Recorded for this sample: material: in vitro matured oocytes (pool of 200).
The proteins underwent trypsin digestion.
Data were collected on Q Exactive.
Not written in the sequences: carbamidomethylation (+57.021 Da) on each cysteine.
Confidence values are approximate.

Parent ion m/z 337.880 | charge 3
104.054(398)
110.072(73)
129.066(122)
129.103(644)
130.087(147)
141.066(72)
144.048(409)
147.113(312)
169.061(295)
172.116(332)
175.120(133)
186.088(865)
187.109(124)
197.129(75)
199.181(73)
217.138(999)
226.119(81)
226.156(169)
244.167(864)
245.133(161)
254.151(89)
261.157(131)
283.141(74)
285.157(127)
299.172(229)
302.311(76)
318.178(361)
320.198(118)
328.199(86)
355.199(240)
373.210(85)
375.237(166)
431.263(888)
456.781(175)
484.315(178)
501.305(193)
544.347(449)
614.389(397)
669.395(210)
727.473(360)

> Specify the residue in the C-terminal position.
That is lysine (K).

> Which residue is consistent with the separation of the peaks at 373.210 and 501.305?
Here the gap is 128.095, a match for lysine (K) with its residue mass of 128.095.

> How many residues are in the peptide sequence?
The peptide has 9 residues.

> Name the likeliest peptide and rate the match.
VGQILKEPK (0.99)

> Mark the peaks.
y1 = 147.113, y2 = 244.167, y3 = 373.210, y3 2+ = 187.109, y4 = 501.305, y5 = 614.389, y6 = 727.473, y8 2+ = 456.781, b3 = 285.157, y1-NH3 = 130.087, y2-H2O = 226.156, y3-H2O = 355.199, a2 = 129.103, internal-GQI = 299.172, internal-ILKE = 484.315

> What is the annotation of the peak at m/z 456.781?
The signal at m/z 456.781 is annotated y8 2+: the last 8 residues (GQILKEPK), charge 2+.

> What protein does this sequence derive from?
ATP synthase peripheral stalk subunit OSCP, mitochondrial (ATP5PO, P13621), residues 65 to 73; number of other genes with the same peptide: 1.